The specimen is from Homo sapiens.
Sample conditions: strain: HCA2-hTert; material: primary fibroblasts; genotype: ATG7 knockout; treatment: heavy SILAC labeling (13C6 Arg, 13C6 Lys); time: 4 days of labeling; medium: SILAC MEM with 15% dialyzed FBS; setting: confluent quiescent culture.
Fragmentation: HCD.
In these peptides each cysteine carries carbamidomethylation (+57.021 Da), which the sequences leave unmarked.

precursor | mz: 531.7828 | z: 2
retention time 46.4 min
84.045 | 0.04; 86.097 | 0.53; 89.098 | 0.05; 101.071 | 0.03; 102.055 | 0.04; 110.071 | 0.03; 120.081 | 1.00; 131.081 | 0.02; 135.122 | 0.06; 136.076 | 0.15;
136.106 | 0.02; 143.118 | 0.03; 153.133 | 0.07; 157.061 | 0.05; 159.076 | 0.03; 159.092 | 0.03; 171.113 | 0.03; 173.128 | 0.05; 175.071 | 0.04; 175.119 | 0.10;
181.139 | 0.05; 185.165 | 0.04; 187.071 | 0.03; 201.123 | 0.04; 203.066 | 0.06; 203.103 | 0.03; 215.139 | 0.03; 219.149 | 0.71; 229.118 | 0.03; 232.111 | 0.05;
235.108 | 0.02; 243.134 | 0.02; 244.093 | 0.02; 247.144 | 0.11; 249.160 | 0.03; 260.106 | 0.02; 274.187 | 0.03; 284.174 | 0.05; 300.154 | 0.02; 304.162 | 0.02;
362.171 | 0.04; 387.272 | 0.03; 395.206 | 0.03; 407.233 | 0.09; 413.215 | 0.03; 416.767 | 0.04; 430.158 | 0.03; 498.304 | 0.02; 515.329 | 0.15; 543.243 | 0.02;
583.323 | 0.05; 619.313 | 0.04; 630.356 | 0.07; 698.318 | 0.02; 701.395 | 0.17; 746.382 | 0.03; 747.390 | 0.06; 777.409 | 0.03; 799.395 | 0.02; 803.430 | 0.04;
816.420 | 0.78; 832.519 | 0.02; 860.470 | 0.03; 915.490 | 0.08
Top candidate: FVDADQIVR, probability 0.99
Mods: none
Molecular formula: C47H75N13O15
Neutral mass: 1061.551 Da
Residues the ladder does not order: none
Ions assigned:
imm F 120.081
y7 816.420
a2 219.149
imm L/I 86.097
y6 701.395
y4 515.329
b2 247.144
y1 175.119
y8 915.490
y5 630.356
imm Q-NH3 84.045
b3 362.171
internal DADQ 430.158
y3 387.272
imm Q 101.071
y2 274.187
internal DA 187.071
internal DA-CO 159.076
y7-NH3 799.395
internal DQ 244.093
y4-NH3 498.304